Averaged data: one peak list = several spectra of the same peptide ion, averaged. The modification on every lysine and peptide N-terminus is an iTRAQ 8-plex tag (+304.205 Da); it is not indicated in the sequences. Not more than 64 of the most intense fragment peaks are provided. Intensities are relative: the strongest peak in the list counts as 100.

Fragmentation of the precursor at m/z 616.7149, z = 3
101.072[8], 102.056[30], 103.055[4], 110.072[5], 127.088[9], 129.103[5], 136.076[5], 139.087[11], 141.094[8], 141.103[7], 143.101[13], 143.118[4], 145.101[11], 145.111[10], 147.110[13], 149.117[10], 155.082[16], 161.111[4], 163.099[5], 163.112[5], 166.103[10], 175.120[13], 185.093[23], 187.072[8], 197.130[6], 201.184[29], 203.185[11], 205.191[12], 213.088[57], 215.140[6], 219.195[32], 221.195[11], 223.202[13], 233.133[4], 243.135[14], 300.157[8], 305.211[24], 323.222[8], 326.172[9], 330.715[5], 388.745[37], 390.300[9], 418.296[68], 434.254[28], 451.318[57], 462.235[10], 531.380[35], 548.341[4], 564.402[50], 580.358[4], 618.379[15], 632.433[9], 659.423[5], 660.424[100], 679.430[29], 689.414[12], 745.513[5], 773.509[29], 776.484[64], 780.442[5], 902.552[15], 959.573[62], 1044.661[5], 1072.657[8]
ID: ILEIEGLPDLK (almost certain)
Modified residues: only the fixed ones | Elemental formula: C71[13C]14H146N18[15N]2O24 | Theoretical neutral mass: 1847.1229 Da | Bond coverage: 10 of 10 | Protein: Aconitate hydratase B (acnB, P36683) | Location: 578-588 | Organism: Escherichia coli | Order not shown by the fragments: none
Fragment matches:
m/z 102.056: imm E
m/z 185.093: internal PD-CO
m/z 187.072: internal EG
m/z 213.088: internal PD
m/z 215.140: internal LE-CO
m/z 243.135: internal LE
m/z 300.157: internal IEG
m/z 305.211: intact tag
m/z 326.172: internal LPD
m/z 388.745: y4(2+)
m/z 390.300: a1
m/z 418.296: b1
m/z 451.318: y1
m/z 531.380: b2
m/z 564.402: y2
m/z 632.433: a3
m/z 660.424: b3
m/z 679.430: y3
m/z 745.513: a4
m/z 773.509: b4
m/z 776.484: y4
m/z 902.552: b5
m/z 959.573: b6
m/z 1044.661: a7
m/z 1072.657: b7

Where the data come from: Species of origin: Escherichia coli. Ion dissociation was performed by HCD.